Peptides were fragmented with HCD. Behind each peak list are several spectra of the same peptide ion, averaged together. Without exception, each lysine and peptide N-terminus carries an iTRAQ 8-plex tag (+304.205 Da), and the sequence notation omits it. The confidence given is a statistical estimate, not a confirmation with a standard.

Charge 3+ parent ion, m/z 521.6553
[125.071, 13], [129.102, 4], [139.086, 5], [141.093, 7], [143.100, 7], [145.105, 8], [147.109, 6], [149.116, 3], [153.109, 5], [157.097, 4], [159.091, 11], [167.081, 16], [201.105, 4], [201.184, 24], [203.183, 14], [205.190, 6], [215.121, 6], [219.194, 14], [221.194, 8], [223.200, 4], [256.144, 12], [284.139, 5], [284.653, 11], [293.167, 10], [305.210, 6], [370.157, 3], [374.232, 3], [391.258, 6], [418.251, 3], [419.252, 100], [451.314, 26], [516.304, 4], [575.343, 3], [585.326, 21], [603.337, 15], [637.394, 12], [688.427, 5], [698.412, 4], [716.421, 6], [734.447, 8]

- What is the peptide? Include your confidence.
  1. NPSLLPWK - 0.99

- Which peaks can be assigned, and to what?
  159.091 [immonium W], 256.144 [PW-CO internal], 284.139 [PW internal], 305.210 [cleaved tag], 391.258 [a(1)], 419.252 [b(1)], 451.314 [y(1)], 516.304 [b(2)], 575.343 [a(3)], 585.326 [b(3)-H2O], 603.337 [b(3)], 637.394 [y(2)], 688.427 [a(4)], 698.412 [b(4)-H2O], 716.421 [b(4)], 734.447 [y(3)]

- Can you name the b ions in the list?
  b1, b2, b3 and b4.

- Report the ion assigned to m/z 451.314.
  That's y(1) at m/z 451.314, in other words the last residue (K), charge 1+.

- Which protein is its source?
  Glyceraldehyde-3-phosphate dehydrogenase GAPA1, chloroplastic (GAPA1, P25856), residues 141 to 148.